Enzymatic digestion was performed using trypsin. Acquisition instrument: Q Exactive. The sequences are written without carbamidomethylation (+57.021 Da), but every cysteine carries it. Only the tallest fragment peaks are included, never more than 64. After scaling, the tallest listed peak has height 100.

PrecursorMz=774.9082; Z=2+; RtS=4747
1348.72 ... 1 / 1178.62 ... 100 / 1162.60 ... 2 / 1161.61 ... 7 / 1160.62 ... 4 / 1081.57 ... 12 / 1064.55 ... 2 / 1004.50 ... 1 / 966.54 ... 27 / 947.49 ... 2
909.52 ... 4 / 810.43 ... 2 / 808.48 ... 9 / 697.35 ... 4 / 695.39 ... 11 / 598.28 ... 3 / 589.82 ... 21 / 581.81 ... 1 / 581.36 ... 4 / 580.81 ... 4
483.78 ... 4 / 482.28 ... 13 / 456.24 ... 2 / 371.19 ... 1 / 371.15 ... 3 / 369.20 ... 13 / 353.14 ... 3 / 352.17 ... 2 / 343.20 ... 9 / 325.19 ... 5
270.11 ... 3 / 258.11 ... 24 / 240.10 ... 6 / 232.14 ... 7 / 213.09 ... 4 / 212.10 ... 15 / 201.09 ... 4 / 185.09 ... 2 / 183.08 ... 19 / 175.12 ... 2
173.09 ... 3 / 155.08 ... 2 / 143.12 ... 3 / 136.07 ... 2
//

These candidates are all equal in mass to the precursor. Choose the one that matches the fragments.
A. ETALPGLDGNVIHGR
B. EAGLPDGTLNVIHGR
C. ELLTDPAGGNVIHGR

Best fit: B

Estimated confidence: 99%
Ion assignments:
175.12,y1
232.14,y2
369.20,y3
482.28,y4
695.39,y6
808.48,y7
909.52,y8
966.54,y9
483.78,y9++
1081.57,y10
1178.62,y11
589.82,y11++
1348.72,y13
201.09,b2
258.11,b3
371.19,b4
352.17,y3-NH3
1064.55,y10-NH3
1160.62,y11-H2O
580.81,y11-H2O++
183.08,b2-H2O
240.10,b3-H2O
1162.60,b12-H2O
173.09,a2
343.20,a4
185.09,int PD-CO
213.09,int PD
270.11,int PDG
371.15,int PDGT
598.28,int PDGTLN